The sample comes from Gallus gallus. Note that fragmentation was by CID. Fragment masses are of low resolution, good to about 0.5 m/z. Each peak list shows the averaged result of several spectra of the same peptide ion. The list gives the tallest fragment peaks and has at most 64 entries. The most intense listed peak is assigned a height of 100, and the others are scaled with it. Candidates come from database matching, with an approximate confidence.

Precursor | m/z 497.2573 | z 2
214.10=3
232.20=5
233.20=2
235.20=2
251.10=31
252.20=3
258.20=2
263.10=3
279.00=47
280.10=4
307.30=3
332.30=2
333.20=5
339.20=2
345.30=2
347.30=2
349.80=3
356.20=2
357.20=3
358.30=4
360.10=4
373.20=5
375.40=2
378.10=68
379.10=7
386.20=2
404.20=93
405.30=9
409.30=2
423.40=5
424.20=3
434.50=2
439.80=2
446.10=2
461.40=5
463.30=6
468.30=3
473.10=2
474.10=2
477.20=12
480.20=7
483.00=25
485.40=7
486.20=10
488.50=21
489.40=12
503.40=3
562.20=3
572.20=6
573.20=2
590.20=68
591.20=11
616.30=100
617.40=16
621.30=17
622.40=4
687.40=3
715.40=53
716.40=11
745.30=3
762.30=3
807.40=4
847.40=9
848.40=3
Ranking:
1) DYVLVPC(cam)K, probability 0.99
Mods: carbamidomethylation on C7; Formula: C45H72N10O13S; Bonds covered: 5 of 7; Organism: Gallus gallus; Residues whose order the peaks leave open: D1-Y2, L4-V5
Peak identities: y5 at 616.30 | y3 at 404.20 | b3 at 378.10 | b5 at 590.20 | y6 at 715.40 | b2 at 279.00 | a2 at 251.10 | prec-H2O++ at 488.50 | y5 isotope at 617.40 | b5 isotope at 591.20 | y6 isotope at 716.40 | y4-NH3 at 486.20 | b7 at 847.40 | y3 isotope at 405.30 | b3 isotope at 379.10 | b5-H2O at 572.20 | b3-H2O at 360.10 | b6 at 687.40 | b7 isotope at 848.40 | y3-H2O at 386.20 | b4-H2O at 473.10